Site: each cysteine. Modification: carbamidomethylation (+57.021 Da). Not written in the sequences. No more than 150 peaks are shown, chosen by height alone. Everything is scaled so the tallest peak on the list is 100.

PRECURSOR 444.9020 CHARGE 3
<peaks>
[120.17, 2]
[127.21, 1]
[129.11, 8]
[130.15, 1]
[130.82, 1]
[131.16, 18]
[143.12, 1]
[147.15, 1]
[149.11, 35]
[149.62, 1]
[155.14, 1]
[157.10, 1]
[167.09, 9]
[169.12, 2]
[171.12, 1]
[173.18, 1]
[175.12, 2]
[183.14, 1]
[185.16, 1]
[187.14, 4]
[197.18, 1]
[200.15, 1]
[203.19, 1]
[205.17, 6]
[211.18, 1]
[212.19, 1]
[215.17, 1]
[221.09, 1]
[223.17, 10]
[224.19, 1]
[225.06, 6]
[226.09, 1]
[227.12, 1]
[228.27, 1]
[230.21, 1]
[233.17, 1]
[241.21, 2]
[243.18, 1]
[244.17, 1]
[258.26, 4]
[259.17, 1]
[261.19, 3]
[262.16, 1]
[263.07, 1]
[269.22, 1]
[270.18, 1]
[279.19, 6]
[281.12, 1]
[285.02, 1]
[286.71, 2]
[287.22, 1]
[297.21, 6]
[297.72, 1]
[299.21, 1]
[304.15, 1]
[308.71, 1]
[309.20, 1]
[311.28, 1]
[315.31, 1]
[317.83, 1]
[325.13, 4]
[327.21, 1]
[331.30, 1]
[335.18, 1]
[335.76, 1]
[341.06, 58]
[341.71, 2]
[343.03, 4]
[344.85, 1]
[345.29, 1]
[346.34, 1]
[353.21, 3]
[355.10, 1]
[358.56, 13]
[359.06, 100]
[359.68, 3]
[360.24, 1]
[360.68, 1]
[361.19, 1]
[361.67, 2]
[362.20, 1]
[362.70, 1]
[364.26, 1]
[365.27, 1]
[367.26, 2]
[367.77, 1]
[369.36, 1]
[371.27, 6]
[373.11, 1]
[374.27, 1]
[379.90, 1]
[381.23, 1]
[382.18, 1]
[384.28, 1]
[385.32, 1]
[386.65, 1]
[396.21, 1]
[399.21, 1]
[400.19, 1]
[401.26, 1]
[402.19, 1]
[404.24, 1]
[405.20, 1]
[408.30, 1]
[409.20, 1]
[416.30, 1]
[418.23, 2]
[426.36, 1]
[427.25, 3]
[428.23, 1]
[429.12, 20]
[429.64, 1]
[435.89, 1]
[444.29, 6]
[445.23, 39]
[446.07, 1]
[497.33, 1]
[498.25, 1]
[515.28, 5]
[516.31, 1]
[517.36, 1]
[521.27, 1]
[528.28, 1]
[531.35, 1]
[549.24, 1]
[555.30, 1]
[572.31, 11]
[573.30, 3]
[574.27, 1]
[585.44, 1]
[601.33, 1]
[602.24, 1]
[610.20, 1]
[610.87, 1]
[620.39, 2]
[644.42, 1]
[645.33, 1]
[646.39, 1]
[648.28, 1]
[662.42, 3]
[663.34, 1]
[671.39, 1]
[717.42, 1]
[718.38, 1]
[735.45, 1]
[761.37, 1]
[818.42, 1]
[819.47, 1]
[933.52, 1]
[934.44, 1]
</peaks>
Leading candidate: LGTKDFVGPNER
Confidence in the match: 90%
Elemental formula: C58H93N17O19; Error: +0.6 ppm; Protein match: Thyroid hormone receptor-associated protein 3 (Thrap3, Q569Z6); Taxon: Mus musculus; Observed mass: 1331.684 Da; Residues whose order the peaks leave open: L1-F6, G8-P9, N10-R12
Fragment assignments: {"418.23": "y3", "572.31": "y5", "573.30": "y5 M+1", "662.42": "b6", "663.34": "b6 M+1"}

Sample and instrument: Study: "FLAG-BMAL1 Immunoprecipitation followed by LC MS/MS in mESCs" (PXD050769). Sample from Mus musculus. Experimental condition: strain: embryonic stem cells; material: nuclear extract; genotype: FLAG-BMAL1 expressing; treatment: anti-FLAG immunoprecipitation; extract: anti-FLAG pull-down, on-bead tryptic digest. Digestion: trypsin. Fragmentation was carried out by HCD, with LTQ Orbitrap as the instrument. Fragment tolerance: 0.5 m/z.